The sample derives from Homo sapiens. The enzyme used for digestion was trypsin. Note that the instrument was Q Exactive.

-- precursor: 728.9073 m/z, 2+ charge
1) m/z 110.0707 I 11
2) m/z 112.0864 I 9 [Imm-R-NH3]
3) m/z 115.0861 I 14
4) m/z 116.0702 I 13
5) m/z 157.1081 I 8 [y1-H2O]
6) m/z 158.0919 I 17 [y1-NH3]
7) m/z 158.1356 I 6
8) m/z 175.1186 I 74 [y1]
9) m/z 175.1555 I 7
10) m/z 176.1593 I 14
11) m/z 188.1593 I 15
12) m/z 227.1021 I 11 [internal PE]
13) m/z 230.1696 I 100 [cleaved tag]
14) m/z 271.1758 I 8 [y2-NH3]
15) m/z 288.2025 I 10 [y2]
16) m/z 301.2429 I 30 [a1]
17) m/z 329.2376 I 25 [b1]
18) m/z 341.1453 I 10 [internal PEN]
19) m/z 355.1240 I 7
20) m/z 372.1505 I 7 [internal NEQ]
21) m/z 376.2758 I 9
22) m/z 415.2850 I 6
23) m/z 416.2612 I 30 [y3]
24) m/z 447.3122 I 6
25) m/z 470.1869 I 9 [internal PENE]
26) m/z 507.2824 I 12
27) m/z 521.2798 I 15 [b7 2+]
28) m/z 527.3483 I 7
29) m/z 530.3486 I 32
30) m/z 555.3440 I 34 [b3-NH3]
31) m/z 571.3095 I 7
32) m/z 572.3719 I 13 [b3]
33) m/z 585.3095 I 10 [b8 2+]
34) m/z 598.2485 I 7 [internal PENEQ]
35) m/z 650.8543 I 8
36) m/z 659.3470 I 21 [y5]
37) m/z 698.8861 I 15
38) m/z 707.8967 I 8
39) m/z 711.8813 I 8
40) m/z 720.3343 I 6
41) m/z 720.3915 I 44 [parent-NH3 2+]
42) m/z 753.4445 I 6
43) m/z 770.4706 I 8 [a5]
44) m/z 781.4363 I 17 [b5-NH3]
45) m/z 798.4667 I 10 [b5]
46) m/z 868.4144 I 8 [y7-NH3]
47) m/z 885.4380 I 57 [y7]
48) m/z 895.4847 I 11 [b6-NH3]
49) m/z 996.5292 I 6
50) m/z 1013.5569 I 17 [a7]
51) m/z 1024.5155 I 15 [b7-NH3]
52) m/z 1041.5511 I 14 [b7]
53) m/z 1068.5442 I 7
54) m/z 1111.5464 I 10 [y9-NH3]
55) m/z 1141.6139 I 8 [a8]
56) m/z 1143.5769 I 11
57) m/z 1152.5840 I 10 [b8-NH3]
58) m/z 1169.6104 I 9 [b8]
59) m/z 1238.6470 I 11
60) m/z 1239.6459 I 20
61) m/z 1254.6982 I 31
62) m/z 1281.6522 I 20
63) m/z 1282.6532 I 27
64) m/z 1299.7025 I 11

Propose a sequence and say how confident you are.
{"(tmt)-VSRPENEQLR": "99%"}

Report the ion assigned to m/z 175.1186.
m/z 175.1186 = y1; the last residue (R), charge 1+.

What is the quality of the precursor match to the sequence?
A theoretical m/z of 728.9071 puts the error at +0.3 ppm.

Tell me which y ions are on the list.
y1, y2, y3, y5 and y7.